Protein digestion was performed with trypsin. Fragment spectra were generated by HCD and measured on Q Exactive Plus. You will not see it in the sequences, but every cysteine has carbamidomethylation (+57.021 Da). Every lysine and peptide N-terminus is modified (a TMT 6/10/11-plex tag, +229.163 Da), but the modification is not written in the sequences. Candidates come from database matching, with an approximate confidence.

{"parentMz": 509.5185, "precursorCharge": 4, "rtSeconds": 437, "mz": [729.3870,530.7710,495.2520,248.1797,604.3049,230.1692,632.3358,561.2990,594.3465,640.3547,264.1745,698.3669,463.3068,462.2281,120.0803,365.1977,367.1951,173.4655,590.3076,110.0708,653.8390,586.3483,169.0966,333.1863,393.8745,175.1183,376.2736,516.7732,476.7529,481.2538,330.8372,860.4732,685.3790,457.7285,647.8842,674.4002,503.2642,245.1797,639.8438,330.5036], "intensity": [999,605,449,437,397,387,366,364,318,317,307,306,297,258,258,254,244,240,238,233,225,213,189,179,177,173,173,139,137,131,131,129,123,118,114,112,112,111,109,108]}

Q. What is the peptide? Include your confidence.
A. HGHHPGHAFVPAVEGTR - confident, 99%

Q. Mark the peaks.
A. 110.0708 is imm H, 120.0803 is imm F, 169.0966 is PA internal, 175.1183 is y1, 230.1692 is tag ion, 330.5036 is b7^3, 330.8372 is b7^3 isotope, 333.1863 is y3, 365.1977 is y7^2, 462.2281 is y4, 495.2520 is b7^2, 530.7710 is b8^2, 604.3049 is b9^2, 632.3358 is y6, 653.8390 is b10^2, 698.3669 is b4, 729.3870 is y7

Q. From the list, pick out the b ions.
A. b4, b7, b8, b9 and b10.

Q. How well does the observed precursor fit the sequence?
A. The error is -2.5 ppm relative to the theoretical m/z of 509.5198.